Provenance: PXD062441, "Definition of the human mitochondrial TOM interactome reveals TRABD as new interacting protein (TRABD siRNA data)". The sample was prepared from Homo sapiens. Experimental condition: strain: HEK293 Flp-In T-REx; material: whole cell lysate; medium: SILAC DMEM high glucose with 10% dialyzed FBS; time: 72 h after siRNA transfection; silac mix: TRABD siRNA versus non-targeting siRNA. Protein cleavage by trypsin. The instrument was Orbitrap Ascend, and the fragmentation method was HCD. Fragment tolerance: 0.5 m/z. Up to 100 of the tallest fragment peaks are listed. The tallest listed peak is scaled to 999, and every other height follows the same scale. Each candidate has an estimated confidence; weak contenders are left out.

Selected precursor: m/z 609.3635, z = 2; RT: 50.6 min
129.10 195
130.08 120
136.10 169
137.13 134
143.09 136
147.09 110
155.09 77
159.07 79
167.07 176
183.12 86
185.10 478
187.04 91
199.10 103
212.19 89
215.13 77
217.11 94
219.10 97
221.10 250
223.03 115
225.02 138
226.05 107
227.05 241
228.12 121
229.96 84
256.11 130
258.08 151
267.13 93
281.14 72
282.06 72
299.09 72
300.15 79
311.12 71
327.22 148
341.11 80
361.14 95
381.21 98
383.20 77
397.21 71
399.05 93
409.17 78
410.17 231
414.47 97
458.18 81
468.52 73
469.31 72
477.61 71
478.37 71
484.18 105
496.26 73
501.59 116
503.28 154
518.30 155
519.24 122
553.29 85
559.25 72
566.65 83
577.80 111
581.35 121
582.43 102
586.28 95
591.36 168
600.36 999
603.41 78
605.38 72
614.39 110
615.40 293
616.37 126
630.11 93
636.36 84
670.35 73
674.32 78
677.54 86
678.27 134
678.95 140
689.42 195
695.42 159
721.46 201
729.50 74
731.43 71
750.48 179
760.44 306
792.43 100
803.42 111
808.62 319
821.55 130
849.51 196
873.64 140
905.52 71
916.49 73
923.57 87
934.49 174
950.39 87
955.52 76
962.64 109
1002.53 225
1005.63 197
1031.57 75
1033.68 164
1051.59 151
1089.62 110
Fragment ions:
y1 +R(+10) 185.10
y2 +A 256.11
y4 +VL 468.52
y6 +LN 695.42
y7 +L 808.62
y8 +D 923.57
y9 +Q 1051.59
b3 +R(+10)QD 410.17
b5 +LL 636.36
b6 +N 750.48
b7 +V 849.51
b8 +L 962.64
b9 +A 1033.68
y1-H2O 167.07
y8-H2O 905.52
a2 267.13
precursor-H2O 2+ 600.36
Proposed peptides: {"R(+10)QDLLNVLAR(+10)": "confident"}
Calculated mass: 1216.7155 Da; Error: -2.5 ppm; Share of listed intensity explained: 28%; Bond coverage: 9 of 9; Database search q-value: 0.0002; Protein: PAT complex subunit CCDC47 (CCDC47, Q96A33); Residues: 227-236; Taxon: Homo sapiens; Neutral mass: 1216.712 Da